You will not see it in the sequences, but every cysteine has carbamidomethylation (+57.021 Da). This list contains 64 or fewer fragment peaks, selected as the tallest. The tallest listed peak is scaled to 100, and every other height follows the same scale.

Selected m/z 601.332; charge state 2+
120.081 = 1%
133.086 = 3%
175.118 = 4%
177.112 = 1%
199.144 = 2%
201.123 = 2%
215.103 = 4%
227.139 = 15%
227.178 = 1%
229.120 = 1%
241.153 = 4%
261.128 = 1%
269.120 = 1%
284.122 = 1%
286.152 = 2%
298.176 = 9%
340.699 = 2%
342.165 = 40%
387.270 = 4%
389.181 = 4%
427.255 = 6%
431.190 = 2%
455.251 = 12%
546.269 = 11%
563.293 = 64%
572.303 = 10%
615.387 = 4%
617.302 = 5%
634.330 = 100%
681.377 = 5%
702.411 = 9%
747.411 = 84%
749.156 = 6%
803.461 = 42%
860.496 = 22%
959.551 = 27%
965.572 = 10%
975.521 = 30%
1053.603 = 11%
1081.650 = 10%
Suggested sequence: (+27.99)-VVDLLAPYQR
Assignment confidence: high, 90%
Calculated monoisotopic mass: 1200.6503 Da
Explained intensity: 71%
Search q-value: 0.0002
Protein match: ATP synthase subunit beta, mitochondrial (ATP2, P38482)
Location: 166-175
Peaks accounted for: {"175.118": "y1 +R", "563.293": "y4 +PYQ", "634.330": "y5 +A", "747.411": "y6 +L", "860.496": "y7 +L", "975.521": "y8 +D", "227.139": "b2 +(+27.99)-VV", "342.165": "b3 +D", "455.251": "b4 +L", "286.152": "y2-NH3", "546.269": "y4-NH3", "617.302": "y5-NH3", "199.144": "a2", "427.255": "a4", "215.103": "internal-VD", "389.181": "internal-PYQ"}

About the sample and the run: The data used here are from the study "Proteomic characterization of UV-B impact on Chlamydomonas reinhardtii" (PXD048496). The sample comes from Chlamydomonas reinhardtii. Conditions of this sample: material: cells, membrane-enriched pellet; treatment: UV-B; time: 16 h; medium: High Salt Medium. Cleavage enzyme: trypsin. Acquisition was done on Q Exactive HF.